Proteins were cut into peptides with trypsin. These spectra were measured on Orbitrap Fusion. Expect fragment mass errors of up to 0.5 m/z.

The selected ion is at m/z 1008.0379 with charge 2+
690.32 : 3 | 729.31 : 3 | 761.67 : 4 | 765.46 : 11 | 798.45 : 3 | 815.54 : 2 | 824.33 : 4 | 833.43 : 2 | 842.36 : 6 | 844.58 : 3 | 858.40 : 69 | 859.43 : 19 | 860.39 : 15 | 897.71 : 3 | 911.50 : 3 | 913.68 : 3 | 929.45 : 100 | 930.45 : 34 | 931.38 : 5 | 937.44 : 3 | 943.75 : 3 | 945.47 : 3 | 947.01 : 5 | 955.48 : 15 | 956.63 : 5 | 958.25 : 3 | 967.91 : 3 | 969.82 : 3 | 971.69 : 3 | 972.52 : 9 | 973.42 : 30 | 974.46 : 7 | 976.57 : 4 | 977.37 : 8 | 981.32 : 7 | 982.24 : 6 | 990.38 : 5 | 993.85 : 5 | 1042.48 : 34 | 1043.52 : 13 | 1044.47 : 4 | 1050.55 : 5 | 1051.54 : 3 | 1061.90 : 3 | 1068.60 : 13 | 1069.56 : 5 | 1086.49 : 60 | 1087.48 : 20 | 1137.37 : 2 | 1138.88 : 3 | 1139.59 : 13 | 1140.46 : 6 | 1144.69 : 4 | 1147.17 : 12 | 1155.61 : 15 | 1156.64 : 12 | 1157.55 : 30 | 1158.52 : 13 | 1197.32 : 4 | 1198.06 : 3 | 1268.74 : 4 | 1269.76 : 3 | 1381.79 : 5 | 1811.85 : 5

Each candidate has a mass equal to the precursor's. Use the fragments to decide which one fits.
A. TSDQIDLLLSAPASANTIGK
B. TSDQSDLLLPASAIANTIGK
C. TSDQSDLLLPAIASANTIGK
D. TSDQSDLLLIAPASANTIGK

D, which is TSDQSDLLLIAPASANTIGK. b and y ions matched: 8 for A, 9 for B, 11 for C and 14 for D.

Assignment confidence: 99%
Matched peaks:
ion	m/z
y7	690.32
b7-H2O	729.31
b8-H2O	842.36
y9	858.40
y9 isotope	859.43
y10-H2O	911.50
y10	929.45
y10 isotope	930.45
a9	945.47
b9-H2O	955.48
b9-H2O isotope	956.63
b9	973.42
b9 isotope	974.46
y11	1042.48
y11 isotope	1043.52
b10-H2O	1068.60
b10	1086.49
b10 isotope	1087.48
b11-H2O	1139.59
y12	1155.61
y12 isotope	1156.64
b11	1157.55
b11 isotope	1158.52
y13	1268.74
y13 isotope	1269.76
y14	1381.79
b18	1811.85